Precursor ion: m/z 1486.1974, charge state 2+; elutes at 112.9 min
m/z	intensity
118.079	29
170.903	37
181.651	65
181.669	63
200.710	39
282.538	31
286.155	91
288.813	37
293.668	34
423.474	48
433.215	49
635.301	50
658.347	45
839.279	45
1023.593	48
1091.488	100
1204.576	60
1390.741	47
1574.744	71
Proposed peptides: {"VWVWSPTNPGASDPAAMIGQAAEAMGNSR": "90%"}
Modifications: none
Elemental formula: C128H195N37O41S2
Monoisotopic mass: 2970.3753 Da
Backbone bonds with an ion: 6 of 28
Protein: MPT51/MPB51 antigen (mpt51, P9WQN7)
Position in protein: 226-254
Precursor neutral mass: 2970.380 Da
Order taken from the database: V1-W2, V3-D13, P14-M17, G19-E23, A24-M25, G26-R29
Annotated peaks: 1091.488 is y11; 286.155 is b2; 1574.744 is y16; 1204.576 is y12; 635.301 is y6; 433.215 is y4

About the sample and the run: Sample organism: Mycobacterium tuberculosis H37Rv. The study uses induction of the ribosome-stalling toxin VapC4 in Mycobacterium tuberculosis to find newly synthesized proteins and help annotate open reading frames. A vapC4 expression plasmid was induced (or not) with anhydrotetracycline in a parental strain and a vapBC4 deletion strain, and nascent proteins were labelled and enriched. Proteins were subjected to digestion with trypsin. Spectrometer: Orbitrap Eclipse.